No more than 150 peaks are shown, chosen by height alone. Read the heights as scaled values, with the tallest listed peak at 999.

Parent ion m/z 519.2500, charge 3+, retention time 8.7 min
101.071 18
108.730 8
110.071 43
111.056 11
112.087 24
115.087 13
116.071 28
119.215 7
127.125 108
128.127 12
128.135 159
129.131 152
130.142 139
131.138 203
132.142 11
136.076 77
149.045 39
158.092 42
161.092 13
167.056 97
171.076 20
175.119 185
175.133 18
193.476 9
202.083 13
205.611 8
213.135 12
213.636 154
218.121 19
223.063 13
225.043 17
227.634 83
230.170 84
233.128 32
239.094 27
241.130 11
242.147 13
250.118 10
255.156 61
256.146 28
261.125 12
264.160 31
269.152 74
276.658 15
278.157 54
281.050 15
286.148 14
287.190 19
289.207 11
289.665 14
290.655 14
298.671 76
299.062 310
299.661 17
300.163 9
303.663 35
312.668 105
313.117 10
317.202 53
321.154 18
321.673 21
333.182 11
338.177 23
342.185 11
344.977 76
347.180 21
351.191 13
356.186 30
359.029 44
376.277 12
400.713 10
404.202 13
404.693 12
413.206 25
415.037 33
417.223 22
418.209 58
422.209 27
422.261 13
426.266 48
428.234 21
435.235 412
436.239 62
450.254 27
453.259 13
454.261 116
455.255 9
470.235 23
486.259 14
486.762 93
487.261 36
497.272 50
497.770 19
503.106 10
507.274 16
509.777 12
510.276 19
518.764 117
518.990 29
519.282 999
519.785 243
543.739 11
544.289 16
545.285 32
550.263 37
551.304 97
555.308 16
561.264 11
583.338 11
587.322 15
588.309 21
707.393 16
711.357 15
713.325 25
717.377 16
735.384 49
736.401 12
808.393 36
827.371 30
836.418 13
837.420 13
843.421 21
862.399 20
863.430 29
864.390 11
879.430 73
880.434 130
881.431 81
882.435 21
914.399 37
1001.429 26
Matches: {"[TMT6plex]-SHTSSNYDPYR": "99%"}
Modifications: a TMT 6/10/11-plex tag on the N-terminus | Calculated mass: 1554.7266 Da | Precursor error: +1.0 ppm | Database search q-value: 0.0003 | Source protein: Cyclin-dependent kinase 12 (CDK12, E1BUG0) | Position in protein: 252-262 | Species: Gallus gallus | Neutral mass: 1554.728 Da | Order not shown by the fragments: P9-Y10
Assignments: y1 (175.119), y3 (435.235), y3²⁺ (218.121), y4 (550.263), y5 (713.325), y6 (827.371), y7 (914.399), y8 (1001.429), b1 (317.202), b2 (454.261), b2²⁺ (227.634), b3 (555.308), b3²⁺ (278.157), b4²⁺ (321.673), b6 (843.421), b6²⁺ (422.209), y1-NH3 (158.092), y2-NH3 (321.154), y3-H2O (417.223), y3-NH3 (418.209), b3-H2O²⁺ (269.152), b4-H2O²⁺ (312.668), b5-H2O (711.357), b5-H2O²⁺ (356.186), b6-H2O²⁺ (413.206), a1 (289.207), a2 (426.266), internal SN (202.083), internal PY-CO (233.128), internal PY (261.125), imm H (110.071), imm R-NH3 (112.087), imm Y (136.076), tag ion (230.170), reporter (127.125), reporter (128.127), reporter (128.135), reporter (129.131), reporter (130.142), reporter (131.138), reporter iso1 (132.142), y3 iso1 (436.239)

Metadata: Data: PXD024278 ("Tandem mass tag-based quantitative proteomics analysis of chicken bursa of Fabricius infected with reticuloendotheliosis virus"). This one is from Gallus gallus. Sample details: strain: specific-pathogen-free chicken; material: bursa of Fabricius; fraction: 8. enzyme=trypsin. Peptides were fragmented with HCD and the spectra were recorded on Q Exactive Plus.